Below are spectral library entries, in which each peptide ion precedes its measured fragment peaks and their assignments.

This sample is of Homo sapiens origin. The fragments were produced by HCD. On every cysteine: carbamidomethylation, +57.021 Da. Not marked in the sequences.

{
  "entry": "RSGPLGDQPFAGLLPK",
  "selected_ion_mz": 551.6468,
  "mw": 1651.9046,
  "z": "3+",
  "mz": [120.082,127.051,129.067,129.103,147.114,157.134,173.057,173.130,175.120,185.130,185.166,187.145,199.181,211.146,215.139,217.136,221.085,222.086,225.043,226.084,226.156,231.099,239.098,244.094,244.145,244.167,245.130,272.162,300.159,301.164,325.187,346.931,357.252,398.219,421.761,422.600,430.240,430.935,443.399,466.161,483.309,485.286,486.281,490.372,490.958,511.301,527.359,568.326,585.354,598.398,599.378,600.370,610.348,683.352,700.383,745.462,785.364,811.409,842.517,898.441,899.428,953.549,1126.575,1585.805],
  "relInt": [20,8,6,17,6,56,28,5,7,10,9,6,18,5,5,19,5,6,5,9,11,6,9,6,7,52,10,9,6,23,9,9,8,7,7,5,7,11,5,5,20,9,22,5,17,93,20,40,6,51,9,6,5,60,9,21,19,69,100,22,6,6,7,7],
  "ion": ["F immonium","","int. AG","y1-18","y1","","int. GD","","","","","","","int. PL","","int. PF-28","","","","","y2-18","","","int. DQ","b2","y2","int. PF","","","b3","int. GPLG","","y3","b4","y8^2+","","","","","","a5","","","","","b5","y5","b6","","y6","","","","b7","","y7","","b8","y8","","","y9-17","b11",""]
}
Conf.: 99%

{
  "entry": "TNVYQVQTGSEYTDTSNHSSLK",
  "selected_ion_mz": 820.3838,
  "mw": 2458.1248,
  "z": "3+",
  "mz": [129.102,136.076,147.113,173.129,175.119,181.097,183.113,199.071,200.139,201.124,211.108,216.098,228.134,229.118,235.144,270.145,292.130,294.145,297.156,312.156,315.167,330.167,347.229,383.229,391.198,393.213,411.224,433.208,434.261,445.172,474.255,531.278,571.320,598.302,606.815,670.322,682.354,685.362,701.385,722.345,772.399,778.421,801.388,802.440,804.404,813.869,869.387,873.450,916.473,965.474,988.469,1044.533,1089.519,1093.564,1115.575,1194.614,1195.594,1212.623,1252.576,1311.690,1412.749,1468.664,1525.679,1626.730],
  "relInt": [8,15,3,5,6,3,7,5,4,14,7,59,6,12,4,4,14,22,6,41,24,22,4,5,6,3,11,4,6,5,3,8,5,3,25,3,5,3,8,3,5,8,4,4,6,3,5,6,6,4,9,6,12,5,5,4,5,100,7,5,5,3,8,8],
  "ion": ["y1-18","Y immonium","y1","","","","","b2-17","","","","b2","","","","","","","b3-18","","b3","","y3","","int. VYQ","","","","y4","","","","y5","","","","","y6","","","y7","","","","","y15^2+","y16-17^2+","y8","","","y9","","y10","","","","","","y11","","","y13","y14","y15"]
}
Conf.: 99%

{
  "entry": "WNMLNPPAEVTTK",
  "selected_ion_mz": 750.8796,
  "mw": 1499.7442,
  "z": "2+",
  "mz": [129.102,130.065,130.086,136.076,147.113,159.092,170.060,175.119,184.108,187.108,212.104,214.097,215.139,217.137,227.103,228.135,229.155,243.135,245.132,248.160,256.108,277.119,280.178,284.103,292.130,298.140,301.130,308.173,339.146,349.208,353.125,359.174,367.198,373.209,395.193,397.209,398.118,398.146,415.145,415.173,421.735,432.170,448.279,466.267,483.208,494.261,500.232,509.238,536.321,577.319,595.308,597.253,614.280,642.273,648.361,696.362,714.365,733.377,745.410,824.451,842.462,956.505,1069.586,1200.641],
  "relInt": [6,4,4,7,6,35,6,8,3,6,4,10,10,6,4,4,4,3,4,5,7,4,4,29,3,6,68,5,7,7,5,9,3,3,18,4,3,3,6,4,7,24,7,9,3,16,8,4,5,4,7,4,3,6,3,5,6,6,19,9,100,16,6,5],
  "ion": ["y1-18","","y1-17","","y1","W immonium","","","int. NP-28","","int. NP","","","int. ML-28","","int. LN","","","int. ML","y2","","","","b2-17","","int. PAE","b2","","","y3","","int. NML","","y7^2+","int. PPAE","int. PAEV","","","b3-17","","y8^2+","b3","y4","","","int. PPAEV","","","","y5","int. PPAEVT","","","b5-17","y6","","","","y7","y8-18","y8","y9","y10","y11"]
}
Conf.: 99%